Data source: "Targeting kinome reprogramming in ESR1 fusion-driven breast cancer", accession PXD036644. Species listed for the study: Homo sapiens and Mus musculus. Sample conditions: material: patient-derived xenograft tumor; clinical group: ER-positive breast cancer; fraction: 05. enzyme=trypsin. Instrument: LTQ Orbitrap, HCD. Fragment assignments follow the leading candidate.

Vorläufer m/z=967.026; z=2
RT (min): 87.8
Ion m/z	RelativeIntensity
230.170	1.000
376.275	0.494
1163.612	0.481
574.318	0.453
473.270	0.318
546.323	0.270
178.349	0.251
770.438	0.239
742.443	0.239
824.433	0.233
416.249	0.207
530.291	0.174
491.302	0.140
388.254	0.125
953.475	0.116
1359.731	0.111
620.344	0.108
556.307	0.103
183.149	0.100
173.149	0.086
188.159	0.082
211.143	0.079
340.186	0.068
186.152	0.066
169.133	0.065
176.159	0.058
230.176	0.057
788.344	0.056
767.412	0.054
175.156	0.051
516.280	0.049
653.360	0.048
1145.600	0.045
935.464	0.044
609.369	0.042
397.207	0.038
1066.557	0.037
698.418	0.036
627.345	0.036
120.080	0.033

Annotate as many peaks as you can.
| m/z | ion |
|---|---|
| 230.170 | tag ion |
| 376.275 | y1 |
| 1163.612 | y8 |
| 574.318 | b3 |
| 473.270 | b2 |
| 546.323 | a3 |
| 770.438 | b5 |
| 742.443 | a5 |
| 824.433 | y5 |
| 416.249 | b1 |
| 491.302 | y2 |
| 388.254 | a1 |
| 953.475 | y6 |
| 1359.731 | y10 |
| 620.344 | y3 |
| 556.307 | b3-H2O |
| 183.149 | int(PL-CO) |
| 211.143 | int(PL) |
| 340.186 | int(PLE) |
| 767.412 | y4 |
| 653.360 | b4-H2O |
| 1145.600 | y8-H2O |
| 935.464 | y6-H2O |
| 397.207 | int(PLEG) |
| 1066.557 | y7 |
| 120.080 | imm. F |

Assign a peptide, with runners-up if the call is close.
(tmt)-WGTPVPLEGFEDK(tmt) (99%)

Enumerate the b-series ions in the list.
b1, b2, b3 and b5.

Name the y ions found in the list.
y1, y2, y3, y4, y5, y6, y7, y8 and y10.